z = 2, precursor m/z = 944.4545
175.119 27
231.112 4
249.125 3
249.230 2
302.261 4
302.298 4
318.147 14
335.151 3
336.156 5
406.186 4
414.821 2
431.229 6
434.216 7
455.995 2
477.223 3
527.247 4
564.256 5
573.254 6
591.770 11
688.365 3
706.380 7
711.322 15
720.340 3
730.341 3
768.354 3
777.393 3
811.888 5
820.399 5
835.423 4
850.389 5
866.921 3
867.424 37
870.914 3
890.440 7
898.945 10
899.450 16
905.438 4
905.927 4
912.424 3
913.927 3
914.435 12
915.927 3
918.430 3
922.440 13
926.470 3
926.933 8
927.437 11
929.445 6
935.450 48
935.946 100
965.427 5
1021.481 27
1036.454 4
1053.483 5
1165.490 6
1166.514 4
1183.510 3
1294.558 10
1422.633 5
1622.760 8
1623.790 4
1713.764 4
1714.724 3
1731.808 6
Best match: FTSIKEEADRFSAAC[Carbamidomethyl]R
Estimated confidence: 0.99
Next best: none
Modifications: carbamidomethylation on C15; Error: -0.0 ppm; Cleavages seen: 13 of 15; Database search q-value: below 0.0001; Protein match: Adhesin domain-containing protein (Esi_0024_0144, D8LJ91); Protein positions: 31-46; Measured neutral mass: 1886.894 Da
Explained peaks:
175.119  y1
231.112  b2-18
249.125  b2
318.147  b3-18
335.151  y2
336.156  b3
406.186  y3
431.229  b4-18
477.223  y4
527.247  y9(2+)
564.256  y5
591.770  y10(2+)
688.365  b6-18
706.380  b6
711.322  y6
720.340  y12(2+)
768.354  y13-17(2+)
777.393  b14(2+)
811.888  y14-17(2+)
820.399  y14(2+)
835.423  b7
850.389  y7-17
867.424  y7
870.914  y15(2+)
935.450  p-18(2+)
935.946  p-17(2+)
965.427  y8-17
1021.481  b9
1036.454  y9-17
1053.483  y9
1165.490  y10-17
1294.558  y11-17
1422.633  y12-17
1622.760  y14-17
1713.764  b15

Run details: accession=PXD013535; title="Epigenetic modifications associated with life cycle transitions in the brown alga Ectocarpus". Species sampled: Ectocarpus siliculosus. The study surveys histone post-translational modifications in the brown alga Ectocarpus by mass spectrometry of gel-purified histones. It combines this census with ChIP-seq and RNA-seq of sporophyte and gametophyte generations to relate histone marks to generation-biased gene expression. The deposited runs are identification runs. Experimental condition: strain: Ec32; material: histones from isolated nuclei; extract: acid-extracted histones, SDS-PAGE gel band, protease digest. Proteins were subjected to digestion with trypsin. Run on Q Exactive HF-X, fragmented with HCD.